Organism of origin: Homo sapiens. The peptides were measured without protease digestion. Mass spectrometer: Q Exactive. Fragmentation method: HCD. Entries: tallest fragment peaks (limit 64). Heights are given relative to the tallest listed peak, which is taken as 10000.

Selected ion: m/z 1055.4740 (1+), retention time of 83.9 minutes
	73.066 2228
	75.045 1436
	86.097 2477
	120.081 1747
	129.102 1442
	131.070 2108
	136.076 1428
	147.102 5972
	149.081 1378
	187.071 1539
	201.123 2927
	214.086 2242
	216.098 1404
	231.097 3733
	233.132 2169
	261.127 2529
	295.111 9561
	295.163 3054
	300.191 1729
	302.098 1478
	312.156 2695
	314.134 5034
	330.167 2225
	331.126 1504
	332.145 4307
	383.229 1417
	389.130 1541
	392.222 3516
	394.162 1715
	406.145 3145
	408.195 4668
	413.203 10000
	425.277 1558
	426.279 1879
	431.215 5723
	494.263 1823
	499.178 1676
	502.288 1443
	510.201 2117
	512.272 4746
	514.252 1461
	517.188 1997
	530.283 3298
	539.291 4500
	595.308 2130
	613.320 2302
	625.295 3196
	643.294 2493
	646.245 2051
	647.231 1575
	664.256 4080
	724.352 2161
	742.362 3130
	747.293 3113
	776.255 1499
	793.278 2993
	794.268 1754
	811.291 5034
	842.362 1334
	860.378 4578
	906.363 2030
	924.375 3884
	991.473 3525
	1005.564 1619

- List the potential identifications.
  GEDSQFM(+15.99)IL
Conf.: 0.99

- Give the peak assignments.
  - 811.29: b7
- 408.20: int(FM(+15.99)I)
- 860.38: b8-CH4SO
- 539.29: y4
- 664.26: b6
- 924.38: b8
- 991.47: precursor-CH4SO
- 392.22: y3
- 747.29: b7-CH4SO
- 793.28: b7-H2O
- 86.10: Imm-L/I
- 510.20: int(SQFM(+15.99))
- 646.25: b6-H2O
- 906.36: b8-H2O
- 517.19: b5
- 794.27: b7-NH3
- 120.08: Imm-F
- 499.18: b5-H2O
- 647.23: b6-NH3
- 389.13: b4
- 187.07: b2
- 331.13: int(DSQ)
- 302.10: b3

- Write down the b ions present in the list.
  b2, b3, b4, b5, b6, b7 and b8.